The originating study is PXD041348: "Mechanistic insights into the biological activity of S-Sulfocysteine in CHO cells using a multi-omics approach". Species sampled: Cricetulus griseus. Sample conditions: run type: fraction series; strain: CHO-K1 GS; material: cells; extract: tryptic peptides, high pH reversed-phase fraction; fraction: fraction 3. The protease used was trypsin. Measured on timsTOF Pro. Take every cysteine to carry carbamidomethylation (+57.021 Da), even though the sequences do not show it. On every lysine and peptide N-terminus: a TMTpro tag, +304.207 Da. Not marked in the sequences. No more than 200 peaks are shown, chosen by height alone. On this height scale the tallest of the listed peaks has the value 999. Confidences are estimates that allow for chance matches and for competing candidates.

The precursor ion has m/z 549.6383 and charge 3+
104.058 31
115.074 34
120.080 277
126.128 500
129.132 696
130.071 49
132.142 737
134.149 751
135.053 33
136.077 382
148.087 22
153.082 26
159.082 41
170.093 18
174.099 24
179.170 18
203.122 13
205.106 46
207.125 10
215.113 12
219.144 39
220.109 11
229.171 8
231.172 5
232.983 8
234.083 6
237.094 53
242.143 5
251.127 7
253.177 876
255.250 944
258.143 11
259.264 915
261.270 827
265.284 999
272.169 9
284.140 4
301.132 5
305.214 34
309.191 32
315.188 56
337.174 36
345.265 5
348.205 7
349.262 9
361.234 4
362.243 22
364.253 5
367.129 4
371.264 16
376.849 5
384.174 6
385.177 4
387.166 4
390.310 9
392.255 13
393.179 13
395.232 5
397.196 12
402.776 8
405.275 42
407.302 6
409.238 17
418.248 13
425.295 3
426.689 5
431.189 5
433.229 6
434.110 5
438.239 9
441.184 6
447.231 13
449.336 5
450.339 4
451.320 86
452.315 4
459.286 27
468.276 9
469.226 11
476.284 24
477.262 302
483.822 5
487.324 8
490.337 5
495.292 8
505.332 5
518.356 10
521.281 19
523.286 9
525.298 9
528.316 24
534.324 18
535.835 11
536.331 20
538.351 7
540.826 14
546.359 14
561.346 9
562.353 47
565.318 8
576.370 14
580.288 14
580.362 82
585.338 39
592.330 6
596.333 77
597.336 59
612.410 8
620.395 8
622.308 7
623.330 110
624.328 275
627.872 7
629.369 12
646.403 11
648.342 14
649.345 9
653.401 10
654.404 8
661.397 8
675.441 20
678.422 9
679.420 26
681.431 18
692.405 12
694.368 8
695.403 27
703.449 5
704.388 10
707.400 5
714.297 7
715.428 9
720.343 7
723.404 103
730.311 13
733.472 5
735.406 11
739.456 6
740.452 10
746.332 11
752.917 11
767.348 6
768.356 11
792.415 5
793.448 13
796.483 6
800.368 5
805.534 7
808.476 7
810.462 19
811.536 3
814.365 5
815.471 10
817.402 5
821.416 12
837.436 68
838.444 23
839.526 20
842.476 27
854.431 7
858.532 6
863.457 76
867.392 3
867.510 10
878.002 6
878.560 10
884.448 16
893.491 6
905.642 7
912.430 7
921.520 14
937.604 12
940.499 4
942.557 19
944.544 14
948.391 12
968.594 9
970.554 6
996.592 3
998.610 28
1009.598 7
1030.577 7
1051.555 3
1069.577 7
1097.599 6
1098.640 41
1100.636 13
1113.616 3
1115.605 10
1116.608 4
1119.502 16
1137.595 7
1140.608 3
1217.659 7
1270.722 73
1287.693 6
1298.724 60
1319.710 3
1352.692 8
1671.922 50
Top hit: GDFVNMVEK
Est. probability: 99%
PTMs: only the fixed ones; Molecular formula: C61[13C]14H121N13[15N]4O21S; Monoisotopic mass: 1645.8995 Da; Explained intensity: 36%; Bond coverage: 8 of 8; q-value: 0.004
Peak identities: 120.080 -> imm(F), 126.128 -> reporter, 129.132 -> reporter, 132.142 -> reporter, 134.149 -> reporter, 305.214 -> intact tag, 362.243 -> b1, 451.320 -> y1, 477.262 -> b2, 562.353 -> y2-H2O, 580.362 -> y2, 596.333 -> a3, 597.336 -> a3 M+1, 624.328 -> b3, 679.420 -> y3, 695.403 -> a4, 723.404 -> b4, 793.448 -> y4-NH3, 810.462 -> y4, 837.436 -> b5, 838.444 -> b5 M+1